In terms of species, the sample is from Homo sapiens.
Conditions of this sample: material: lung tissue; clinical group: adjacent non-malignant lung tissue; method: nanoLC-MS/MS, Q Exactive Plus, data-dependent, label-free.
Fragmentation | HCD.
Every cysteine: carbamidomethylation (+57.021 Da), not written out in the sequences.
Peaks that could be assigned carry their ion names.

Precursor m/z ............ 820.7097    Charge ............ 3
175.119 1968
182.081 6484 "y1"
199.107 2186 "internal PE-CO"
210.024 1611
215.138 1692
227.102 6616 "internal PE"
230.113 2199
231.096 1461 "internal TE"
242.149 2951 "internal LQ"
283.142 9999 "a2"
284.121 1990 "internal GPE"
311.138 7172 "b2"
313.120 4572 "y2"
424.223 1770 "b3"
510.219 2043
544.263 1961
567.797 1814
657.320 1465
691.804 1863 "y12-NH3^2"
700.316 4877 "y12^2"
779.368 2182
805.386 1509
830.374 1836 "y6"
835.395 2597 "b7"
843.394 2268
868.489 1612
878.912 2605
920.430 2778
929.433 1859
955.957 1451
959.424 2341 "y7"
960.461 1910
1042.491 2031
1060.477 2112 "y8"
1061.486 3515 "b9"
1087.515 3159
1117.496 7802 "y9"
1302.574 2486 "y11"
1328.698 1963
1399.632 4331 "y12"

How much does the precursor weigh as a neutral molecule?
2459.107 Da, i.e. (m/z − 1.00728) × 3.

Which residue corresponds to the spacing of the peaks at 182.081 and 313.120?
The observed gap, 131.039, agrees with the residue mass of methionine (M), 131.040.

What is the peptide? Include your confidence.
FYLQGPEPEPGQGTEDRFVMY [confident, 99%]

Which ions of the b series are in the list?
b2, b3, b7 and b9.

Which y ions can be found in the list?
y1, y2, y6, y7, y8, y9, y11 and y12.

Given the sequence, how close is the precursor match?
Calculation gives m/z 820.7107, hence an error of -1.3 ppm.

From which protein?
Laminin subunit alpha-5 (LAMA5, O15230), residues 2764 to 2784.